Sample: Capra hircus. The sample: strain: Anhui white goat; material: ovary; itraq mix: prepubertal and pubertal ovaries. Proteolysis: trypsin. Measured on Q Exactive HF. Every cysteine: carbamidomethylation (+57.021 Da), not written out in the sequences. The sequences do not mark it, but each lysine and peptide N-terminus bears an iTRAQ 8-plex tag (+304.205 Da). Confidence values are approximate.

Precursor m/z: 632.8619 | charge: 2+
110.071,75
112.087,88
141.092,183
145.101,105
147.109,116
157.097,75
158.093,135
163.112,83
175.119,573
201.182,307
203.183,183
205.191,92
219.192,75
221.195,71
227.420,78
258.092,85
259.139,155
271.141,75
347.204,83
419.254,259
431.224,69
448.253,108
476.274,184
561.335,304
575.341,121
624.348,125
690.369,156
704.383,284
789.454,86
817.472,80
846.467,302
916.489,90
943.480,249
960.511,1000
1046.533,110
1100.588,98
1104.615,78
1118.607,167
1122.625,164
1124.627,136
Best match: NGVELTATR, probability 99%
PTMs: only the fixed ones
Elemental formula: C46[13C]7H93N16[15N]O18
Monoisotopic mass: 1263.7090 Da
Error: +0.2 ppm
Bonds covered: 7 of 8
Neutral mass: 1263.709 Da
Residues the ladder does not order: A7-T8
Explained peaks: 112.087 -> R-NH3 immonium, 157.097 -> int GV, 158.093 -> y1-NH3, 175.119 -> y1, 259.139 -> y2-NH3, 347.204 -> y3, 419.254 -> b1, 431.224 -> y4-NH3, 448.253 -> y4, 476.274 -> b2, 561.335 -> y5, 575.341 -> b3, 624.348 -> p-NH3++, 690.369 -> y6, 704.383 -> b4, 789.454 -> y7, 817.472 -> b5, 846.467 -> y8